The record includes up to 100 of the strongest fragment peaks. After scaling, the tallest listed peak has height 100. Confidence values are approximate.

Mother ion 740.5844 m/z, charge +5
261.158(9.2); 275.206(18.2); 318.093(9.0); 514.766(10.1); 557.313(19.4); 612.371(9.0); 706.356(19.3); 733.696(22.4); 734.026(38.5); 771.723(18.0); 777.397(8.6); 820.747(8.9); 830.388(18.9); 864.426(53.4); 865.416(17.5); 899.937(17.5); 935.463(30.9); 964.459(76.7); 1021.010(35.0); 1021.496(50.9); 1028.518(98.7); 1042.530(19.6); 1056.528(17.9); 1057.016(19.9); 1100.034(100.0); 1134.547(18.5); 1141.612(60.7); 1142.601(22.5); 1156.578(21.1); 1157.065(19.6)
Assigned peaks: y2 (275.206) | y6 (706.356) | y7 (777.397) | y8 (864.426) | y9 (935.463) | y11 (1134.547) | y17++ (899.937) | y18++ (964.459) | y19++ (1021.010) | y20++ (1056.528) | y21++ (1100.034) | y21+++ (733.696) | y22++ (1156.578) | b6 (612.371) | b10 (1028.518) | b10++ (514.766) | b11 (1141.612) | b20-NH3++ (1042.530) | internal-FL (261.158) | internal-SDD (318.093) | y21+++ M+1 (734.026)
Peptide call: VVKEGVVSDDIVFLSAIEEADHVIAQASAAMNDKK - very likely, 90%
Mods: none; Formula: C161H264N42O55S; Calculated mass: 3697.8873 Da; Protein's organism: Pseudomonas putida

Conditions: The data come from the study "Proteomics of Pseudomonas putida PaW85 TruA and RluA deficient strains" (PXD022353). The sample was obtained from Pseudomonas putida KT2440. Sample details: strain: PaW85 (KT2440 isogenic); material: whole cells; genotype: truA deletion; medium: M9 glucose + casamino acids; time: mid-log phase. Proteolysis: trypsin. Instrument: LTQ Orbitrap XL.